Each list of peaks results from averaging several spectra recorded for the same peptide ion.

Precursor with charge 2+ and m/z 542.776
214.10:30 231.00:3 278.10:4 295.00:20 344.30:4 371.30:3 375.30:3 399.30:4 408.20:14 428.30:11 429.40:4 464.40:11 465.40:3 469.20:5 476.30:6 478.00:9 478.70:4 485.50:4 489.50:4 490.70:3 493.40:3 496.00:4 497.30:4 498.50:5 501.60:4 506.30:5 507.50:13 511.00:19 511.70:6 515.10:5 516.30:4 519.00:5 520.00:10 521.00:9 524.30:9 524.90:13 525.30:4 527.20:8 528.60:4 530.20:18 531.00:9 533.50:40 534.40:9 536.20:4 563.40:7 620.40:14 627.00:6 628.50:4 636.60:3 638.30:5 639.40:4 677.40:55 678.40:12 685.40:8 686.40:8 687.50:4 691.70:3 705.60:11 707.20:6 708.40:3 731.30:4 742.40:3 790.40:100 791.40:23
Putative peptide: FM[+15.9949]LGGSTSLR
Chance of being right: 99%
Other possibilities: none
Modifications: oxidation on M2 | Formula: C46H77N13O15S | Theoretical neutral mass: 1083.5383 Da | Protein's organism: Schizosaccharomyces pombe | Residues whose order the peaks leave open: F1-M2, S8-R10
Ions assigned:
y3 375.30
y4 476.30
y5 563.40
y6 620.40
y7 677.40
y8 790.40
b2 295.00
b3 408.20
p-H2O++ 533.50
y7 13C 678.40
y8 13C 791.40

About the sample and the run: The sample derives from Schizosaccharomyces pombe. The experiment used CID for fragmentation. Expect fragment mass errors of up to 0.5 m/z.